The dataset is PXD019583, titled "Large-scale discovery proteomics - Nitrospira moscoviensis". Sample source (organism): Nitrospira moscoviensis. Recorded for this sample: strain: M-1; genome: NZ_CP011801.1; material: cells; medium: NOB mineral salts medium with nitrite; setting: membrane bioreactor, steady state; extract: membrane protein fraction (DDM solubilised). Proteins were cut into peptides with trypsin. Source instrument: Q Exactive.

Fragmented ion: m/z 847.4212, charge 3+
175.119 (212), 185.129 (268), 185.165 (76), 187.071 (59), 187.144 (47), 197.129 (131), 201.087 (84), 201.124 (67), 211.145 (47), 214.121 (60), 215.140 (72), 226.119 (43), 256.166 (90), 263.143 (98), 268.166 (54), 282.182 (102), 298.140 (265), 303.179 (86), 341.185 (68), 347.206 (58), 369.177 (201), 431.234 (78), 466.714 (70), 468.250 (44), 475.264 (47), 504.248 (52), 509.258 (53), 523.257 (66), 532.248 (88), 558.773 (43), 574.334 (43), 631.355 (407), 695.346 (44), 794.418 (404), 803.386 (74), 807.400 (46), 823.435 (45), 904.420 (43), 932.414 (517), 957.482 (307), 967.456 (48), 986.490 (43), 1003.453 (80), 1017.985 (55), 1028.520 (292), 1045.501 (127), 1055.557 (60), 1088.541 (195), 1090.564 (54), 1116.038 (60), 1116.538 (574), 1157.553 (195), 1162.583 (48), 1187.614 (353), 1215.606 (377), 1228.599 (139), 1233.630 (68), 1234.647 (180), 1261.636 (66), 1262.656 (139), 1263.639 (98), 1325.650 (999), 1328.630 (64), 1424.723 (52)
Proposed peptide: IERDTMGELAVPAEAYYGVQTAR
Confidence in the match: confident
Calculated mass: 2539.2377 Da; Precursor mass error: +1.6 ppm; Share of listed intensity explained: 74%; Organism: Nitrospira moscoviensis; Neutral mass: 2539.242 Da; Residues whose order the peaks leave open: I1-E8, T21-A22
Peak identities:
175.12  y1 +R
347.21  y3 +TA
475.26  y4 +Q
574.33  y5 +V
631.36  y6 +G
794.42  y7 +Y
957.48  y8 +Y
1028.52  y9 +A
1157.55  y10 +E
1228.60  y11 +A
1325.65  y12 +P
1424.72  y13 +V
932.41  b8
466.71  b8²⁺
1045.50  b9 +L
523.26  b9²⁺
1116.54  b10 +A
558.77  b10²⁺
1215.61  b11 +V
215.14  a2
904.42  a8
1088.54  a10
1187.61  a11
185.13  internal-LA
187.07  internal-GE
197.13  internal-VP
201.09  internal-AE
268.17  internal-AVP
298.14  internal-PAE
369.18  internal-PAEA